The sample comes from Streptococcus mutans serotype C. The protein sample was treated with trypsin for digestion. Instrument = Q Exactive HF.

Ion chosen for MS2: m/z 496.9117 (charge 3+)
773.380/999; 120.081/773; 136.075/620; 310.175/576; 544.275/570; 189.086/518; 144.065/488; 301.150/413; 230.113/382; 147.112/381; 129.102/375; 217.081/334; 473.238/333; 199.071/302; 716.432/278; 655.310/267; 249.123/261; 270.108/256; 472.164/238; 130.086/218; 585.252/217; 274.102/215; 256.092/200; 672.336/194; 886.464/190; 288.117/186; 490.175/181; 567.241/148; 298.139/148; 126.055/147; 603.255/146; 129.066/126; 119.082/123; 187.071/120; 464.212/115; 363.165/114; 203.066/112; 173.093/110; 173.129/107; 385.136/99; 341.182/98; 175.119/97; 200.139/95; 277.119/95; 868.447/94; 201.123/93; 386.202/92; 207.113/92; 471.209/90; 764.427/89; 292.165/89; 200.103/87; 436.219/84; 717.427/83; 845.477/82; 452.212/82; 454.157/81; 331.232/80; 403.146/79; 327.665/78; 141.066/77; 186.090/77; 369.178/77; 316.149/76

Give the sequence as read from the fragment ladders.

The precursor at m/z 496.9117 with charge 3+ has a neutral mass of 1487.713 Da.

y fragments, read from the C-terminus, starting with one water and one proton (19.018):
y1 147.112: +128.094 = K
y2 310.175: +163.063 = Y
y3 473.238: +163.063 = Y
y4 544.275: +71.037 = A
y5 672.336: +128.061 = Q
y6 773.380: +101.044 = T
y7 886.464: +113.084 = L/I
Taking the last y ion from MH+ leaves 602.26 = a gap (residues unknown)

b series from the N-terminal end, starting value H+ (1.007):
b2 217.081: +216.074 = possibly D + T, or E + S
b3 288.117: +71.036 = A
b4 403.146: +115.029 = D
b5 490.175: +87.029 = S
b6 603.255: +113.080 = L/I

These singly charged ions give only part of the sequence: [gap 216.074]ADSLLTQAYYK. L = Leu or Ile.

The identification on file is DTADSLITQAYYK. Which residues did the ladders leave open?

DT accounts for the 216.074 gap (calc. 216.075).
Peptide mass: 1487.714 Da (calculated).

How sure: 0.99
Identified fragments:
y6	773.380
Imm-Y	136.075
y2	310.175
y4	544.275
a2	189.086
int TQA	301.150
int TQ	230.113
y1	147.112
y1-H2O	129.102
b2	217.081
y3	473.238
b2-H2O	199.071
y5-NH3	655.310
b3-H2O	270.108
b5-H2O	472.164
y1-NH3	130.086
b6-H2O	585.252
int ADS	274.102
int ADS-H2O	256.092
y5	672.336
y7	886.464
b3	288.117
b5	490.175
int DSL-H2O	298.139
b6	603.255
int AD	187.071
int TQAY	464.212
int QAY	363.165
int DS	203.066
int TA	173.093
int SL-CO	173.129
b4-H2O	385.136
y7-H2O	868.447
int SL	201.123
y2-H2O	292.165
int QA	200.103
b4	403.146
int DSL	316.149